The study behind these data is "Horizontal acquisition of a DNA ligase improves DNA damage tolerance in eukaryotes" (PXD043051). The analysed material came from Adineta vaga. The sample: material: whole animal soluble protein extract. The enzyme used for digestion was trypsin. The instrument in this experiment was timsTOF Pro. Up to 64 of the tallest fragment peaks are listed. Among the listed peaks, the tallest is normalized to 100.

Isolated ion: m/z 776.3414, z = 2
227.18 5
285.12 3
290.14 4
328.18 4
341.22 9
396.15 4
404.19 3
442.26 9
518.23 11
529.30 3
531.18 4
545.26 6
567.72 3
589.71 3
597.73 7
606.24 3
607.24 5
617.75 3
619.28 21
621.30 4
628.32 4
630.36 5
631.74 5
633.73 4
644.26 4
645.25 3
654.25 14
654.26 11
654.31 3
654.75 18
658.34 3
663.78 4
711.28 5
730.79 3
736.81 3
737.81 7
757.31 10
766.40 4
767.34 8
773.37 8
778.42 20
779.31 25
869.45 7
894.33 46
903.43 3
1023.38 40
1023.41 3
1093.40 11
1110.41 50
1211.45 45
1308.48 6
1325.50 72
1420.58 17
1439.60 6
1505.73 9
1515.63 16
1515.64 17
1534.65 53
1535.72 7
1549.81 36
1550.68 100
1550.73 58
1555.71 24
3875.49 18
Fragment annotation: 1325.50: y11 | 1110.41: y9 | 894.33: y7 | 1211.45: y10 | 1023.38: y8 | 779.31: y6 | 619.28: y5 | 654.75: y11-H2O^2+i | 1420.58: y12-H2O | 654.25: y11-H2O^2 | 518.23: y4 | 442.26: b4 | 341.22: b3 | 773.37: b7 | 767.34: parent-H2O^2 | 1308.48: y11-NH3 | 711.28: y12-NH3^2 | 227.18: b2 | 290.14: y2 | 404.19: y3 | 529.30: b5 | 606.24: y10^2 | 658.34: b6
Sequences that fit:
#1 LLNTSEDC(cam)TNNDR	99%
Mods: carbamidomethylation on C8
Chemical formula: C59H98N20O27S
Calculated mass: 1550.6631 Da
Explained intensity: 46%
Backbone bonds with an ion: 10 of 12
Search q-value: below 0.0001
Neutral mass: 1550.668 Da